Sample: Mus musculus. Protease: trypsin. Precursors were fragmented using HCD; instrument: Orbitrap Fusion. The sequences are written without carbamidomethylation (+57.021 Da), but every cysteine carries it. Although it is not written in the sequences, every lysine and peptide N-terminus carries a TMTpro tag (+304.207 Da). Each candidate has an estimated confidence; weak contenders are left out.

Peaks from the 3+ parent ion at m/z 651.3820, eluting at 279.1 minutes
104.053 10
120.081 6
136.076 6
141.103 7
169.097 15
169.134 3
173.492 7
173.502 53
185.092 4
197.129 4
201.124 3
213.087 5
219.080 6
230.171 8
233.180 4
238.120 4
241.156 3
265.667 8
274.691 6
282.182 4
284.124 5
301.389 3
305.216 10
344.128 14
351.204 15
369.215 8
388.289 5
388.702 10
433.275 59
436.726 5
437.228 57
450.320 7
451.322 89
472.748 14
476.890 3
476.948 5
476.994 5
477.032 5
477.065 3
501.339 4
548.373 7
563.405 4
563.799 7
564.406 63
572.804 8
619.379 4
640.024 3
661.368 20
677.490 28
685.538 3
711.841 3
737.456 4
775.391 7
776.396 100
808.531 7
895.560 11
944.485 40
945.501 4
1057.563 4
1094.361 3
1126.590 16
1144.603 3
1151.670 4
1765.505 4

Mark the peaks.
y1 = 451.322, y2 = 564.406, y3 = 677.490, y4 = 808.531, y5 = 895.560, b1 = 433.275, b3 = 661.368, b4 = 776.396, b6 = 944.485, b7 = 1057.563, b8 = 1144.603, b8-H2O = 1126.590, int. PA-CO = 141.103, int. PA = 169.097, int. DP-CO = 185.092, int. LS = 201.124, int. DP = 213.087, int. SM = 219.080, int. PAL = 282.182, int. DPA = 284.124, int. PMD = 344.128, int. PALS = 369.215, immonium M = 104.053, whole tag = 305.216

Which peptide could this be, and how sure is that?
QPMDPALSMLIK (prob. 0.99)

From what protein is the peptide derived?
ESF1 homolog (Esf1, Q3V1V3), residues 816 to 827.

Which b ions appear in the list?
b1, b3, b4, b6, b7 and b8.